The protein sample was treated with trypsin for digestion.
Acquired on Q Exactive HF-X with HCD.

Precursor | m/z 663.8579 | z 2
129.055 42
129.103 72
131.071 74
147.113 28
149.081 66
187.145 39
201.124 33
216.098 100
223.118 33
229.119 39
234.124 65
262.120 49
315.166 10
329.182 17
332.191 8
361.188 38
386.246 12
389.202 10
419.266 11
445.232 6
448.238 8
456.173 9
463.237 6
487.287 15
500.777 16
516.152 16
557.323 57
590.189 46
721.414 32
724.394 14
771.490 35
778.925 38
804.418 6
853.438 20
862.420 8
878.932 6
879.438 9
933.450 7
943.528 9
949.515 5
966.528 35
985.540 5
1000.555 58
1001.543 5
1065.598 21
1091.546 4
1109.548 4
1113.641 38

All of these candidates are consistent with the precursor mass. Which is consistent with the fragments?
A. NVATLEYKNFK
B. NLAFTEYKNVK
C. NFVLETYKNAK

Best fit: C
A count of matched b and y ions gives 1 for A, 1 for B and 8 for C.

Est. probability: 0.99
Fragment annotation: 129.103 y1-H2O, 147.113 y1, 201.124 y2-NH3, 234.124 a2, 262.120 b2, 315.166 y3-NH3, 332.191 y3, 361.188 b3, 724.394 y6, 853.438 y7, 966.528 y8, 1065.598 y9, 1091.546 b9-H2O